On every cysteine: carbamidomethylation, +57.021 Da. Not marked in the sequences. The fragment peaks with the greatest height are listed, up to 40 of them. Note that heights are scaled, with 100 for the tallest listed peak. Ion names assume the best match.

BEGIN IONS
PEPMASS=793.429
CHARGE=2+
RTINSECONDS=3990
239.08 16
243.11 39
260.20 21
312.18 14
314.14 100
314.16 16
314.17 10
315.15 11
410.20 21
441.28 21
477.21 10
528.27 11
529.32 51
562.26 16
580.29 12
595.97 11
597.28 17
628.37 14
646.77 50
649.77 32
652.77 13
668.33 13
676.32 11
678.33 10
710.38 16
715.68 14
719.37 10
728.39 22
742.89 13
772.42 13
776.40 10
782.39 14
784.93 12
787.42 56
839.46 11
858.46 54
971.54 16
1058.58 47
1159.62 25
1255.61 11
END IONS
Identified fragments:
260.20 → y_2 +LK
787.42 → y_7
858.46 → y_8 +A
971.54 → y_9 +L
1058.58 → y_10 +S
1159.62 → y_11 +T
243.11 → b_2 +NQ
314.14 → b_3 +A
528.27 → b_5 +LT
728.39 → b_7 +SL
1255.61 → b_12
441.28 → y_4-H2O
410.20 → b_4-NH3
597.28 → b_6-H2O
710.38 → b_7-H2O
782.39 → b_8-NH3
784.93 → parent-NH3²⁺
Peptide call: NQALTSLAQEAQALK, near certain
PTMs: none
Matched intensity: 57%
Cleavages seen: 9 of 14
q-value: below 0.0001
Protein's organism: Bos taurus
Measured neutral mass: 1584.843 Da

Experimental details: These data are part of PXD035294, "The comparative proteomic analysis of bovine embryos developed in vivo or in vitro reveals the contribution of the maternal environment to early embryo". The biological source of the sample is Bos taurus. Recorded for this sample: material: pool of 4 embryos; time: 8-12 cell stage. Digestion of the proteins employed trypsin. Source instrument: timsTOF.